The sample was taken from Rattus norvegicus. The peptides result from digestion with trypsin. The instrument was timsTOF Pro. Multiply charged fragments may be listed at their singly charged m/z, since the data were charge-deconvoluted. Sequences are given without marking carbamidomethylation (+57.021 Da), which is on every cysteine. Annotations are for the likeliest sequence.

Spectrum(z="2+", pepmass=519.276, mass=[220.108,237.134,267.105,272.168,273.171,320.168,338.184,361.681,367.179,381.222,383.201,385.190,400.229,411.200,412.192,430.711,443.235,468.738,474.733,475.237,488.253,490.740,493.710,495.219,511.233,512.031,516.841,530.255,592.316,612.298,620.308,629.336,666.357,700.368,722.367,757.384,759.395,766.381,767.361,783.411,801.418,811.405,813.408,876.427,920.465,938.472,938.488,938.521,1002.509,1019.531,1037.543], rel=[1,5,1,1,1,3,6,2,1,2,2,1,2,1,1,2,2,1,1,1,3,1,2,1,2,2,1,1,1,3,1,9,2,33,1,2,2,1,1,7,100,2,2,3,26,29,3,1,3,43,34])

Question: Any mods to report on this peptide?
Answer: Nope.

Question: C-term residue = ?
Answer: R = arginine.

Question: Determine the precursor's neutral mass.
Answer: 1036.537 Da = 2 × (m/z − 1.00728).

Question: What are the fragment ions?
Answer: y2 272.168 | y3 400.229 | y5 629.336 | y6 700.368 | y7 801.418 | y8 938.488 | b2 237.134 | b3 338.184 | b7 766.381 | y3-NH3 383.201 | y5-NH3 612.298 | y7-H2O 783.411 | y8-H2O 920.465 | b3-H2O 320.168 | b6-H2O 620.308 | precursor 1037.543

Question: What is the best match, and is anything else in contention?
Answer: VHTAQTQPR [confident]

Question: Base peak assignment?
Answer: m/z 801.418 is due to y7, that is, the last 7 residues (TAQTQPR), charge 1+.

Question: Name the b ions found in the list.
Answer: b2, b3 and b7.

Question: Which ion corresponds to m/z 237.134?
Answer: The peak at m/z 237.134 comes from b2, that is, the first 2 residues (VH), charge 1+.

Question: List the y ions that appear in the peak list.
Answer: y2, y3, y5, y6, y7 and y8.